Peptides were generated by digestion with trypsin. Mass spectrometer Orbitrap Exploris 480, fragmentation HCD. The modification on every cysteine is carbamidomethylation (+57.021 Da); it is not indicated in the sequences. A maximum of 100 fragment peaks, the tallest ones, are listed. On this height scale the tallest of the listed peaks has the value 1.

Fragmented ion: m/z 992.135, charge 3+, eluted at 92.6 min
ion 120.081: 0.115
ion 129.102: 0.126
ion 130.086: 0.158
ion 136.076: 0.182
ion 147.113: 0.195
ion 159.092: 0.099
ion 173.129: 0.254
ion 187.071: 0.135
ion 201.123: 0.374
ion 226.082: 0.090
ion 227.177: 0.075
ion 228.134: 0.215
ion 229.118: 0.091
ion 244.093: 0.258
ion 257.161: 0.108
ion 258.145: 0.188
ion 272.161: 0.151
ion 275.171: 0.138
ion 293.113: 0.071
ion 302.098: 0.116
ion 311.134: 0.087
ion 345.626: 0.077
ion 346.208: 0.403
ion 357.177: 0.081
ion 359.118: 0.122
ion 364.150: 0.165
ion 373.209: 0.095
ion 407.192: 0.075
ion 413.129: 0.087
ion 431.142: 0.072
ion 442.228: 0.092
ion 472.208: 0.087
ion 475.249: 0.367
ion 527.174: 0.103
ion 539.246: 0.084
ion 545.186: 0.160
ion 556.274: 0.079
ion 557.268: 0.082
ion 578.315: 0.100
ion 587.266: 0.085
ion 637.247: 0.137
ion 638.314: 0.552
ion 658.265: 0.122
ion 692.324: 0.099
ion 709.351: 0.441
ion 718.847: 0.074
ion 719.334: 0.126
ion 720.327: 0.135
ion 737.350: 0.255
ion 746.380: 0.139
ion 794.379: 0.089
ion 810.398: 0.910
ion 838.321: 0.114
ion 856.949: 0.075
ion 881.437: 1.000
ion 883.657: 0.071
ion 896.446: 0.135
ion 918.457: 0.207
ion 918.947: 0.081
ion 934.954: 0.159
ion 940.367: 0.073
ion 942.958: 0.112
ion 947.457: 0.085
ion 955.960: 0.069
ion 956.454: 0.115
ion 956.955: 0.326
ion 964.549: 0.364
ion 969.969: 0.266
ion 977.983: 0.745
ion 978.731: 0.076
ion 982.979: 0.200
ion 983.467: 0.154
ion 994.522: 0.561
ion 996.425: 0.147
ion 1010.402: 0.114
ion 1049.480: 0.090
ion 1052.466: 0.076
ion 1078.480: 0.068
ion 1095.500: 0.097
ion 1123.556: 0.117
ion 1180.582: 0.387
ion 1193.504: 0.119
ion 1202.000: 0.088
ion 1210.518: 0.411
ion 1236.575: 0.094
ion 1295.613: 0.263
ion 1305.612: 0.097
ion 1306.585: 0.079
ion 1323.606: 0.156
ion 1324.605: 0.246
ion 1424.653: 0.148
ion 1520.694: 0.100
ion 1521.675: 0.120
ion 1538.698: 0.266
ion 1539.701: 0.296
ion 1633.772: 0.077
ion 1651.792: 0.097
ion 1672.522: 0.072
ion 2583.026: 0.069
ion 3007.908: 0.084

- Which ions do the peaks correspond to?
  147.11 is y1 +K, 275.17 is y2 +Q, 346.21 is y3 +A, 475.25 is y4 +E, 638.31 is y5 +Y, 709.35 is y6 +A, 810.40 is y7 +T, 881.44 is y8 +A, 994.52 is y9 +L, 1123.56 is y10 +E, 1180.58 is y11 +G, 1295.61 is y12 +D, 1424.65 is y13 +E, 1538.70 is y14 +N, 1651.79 is y15 +I, 201.12 is b2 +SL, 272.16 is b3 +A, 373.21 is b4 +T, 737.35 is b7 +SNY, 996.43 is b10 +GSD, 1095.50 is b11 +V, 1210.52 is b12 +D, 1323.61 is b13 +I, 129.10 is y1-H2O, 130.09 is y1-NH3, 257.16 is y2-H2O, 258.15 is y2-NH3, 692.32 is y6-NH3, 1520.69 is y14-H2O, 1521.68 is y14-NH3, 1633.77 is y15-H2O, 442.23 is b5-H2O, 556.27 is b6-H2O, 719.33 is b7-H2O, 1193.50 is b12-NH3, 1306.59 is b13-NH3, 173.13 is a2, 187.07 is int. GE, 226.08 is int. NE-H2O, 227.18 is int. II, 228.13 is int. IN, 229.12 is int. DI, 244.09 is int. NE, 293.11 is int. YE, 302.10 is int. EDG, 357.18 is int. INE, 359.12 is int. NED, 364.15 is int. AYE, 407.19 is int. ATAY, 431.14 is int. EDGE, 136.08 is imm(Y), 1324.61 is b13 13C, 1539.70 is y14 13C

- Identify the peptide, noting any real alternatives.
  SLATSNYGSDVDIINEDGELATAYEAQK
How sure: very high

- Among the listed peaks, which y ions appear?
  y1, y2, y3, y4, y5, y6, y7, y8, y9, y10, y11, y12, y13, y14 and y15.

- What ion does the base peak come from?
  It is y8 at m/z 881.437: the last 8 residues (ATAYEAQK), charge 1+.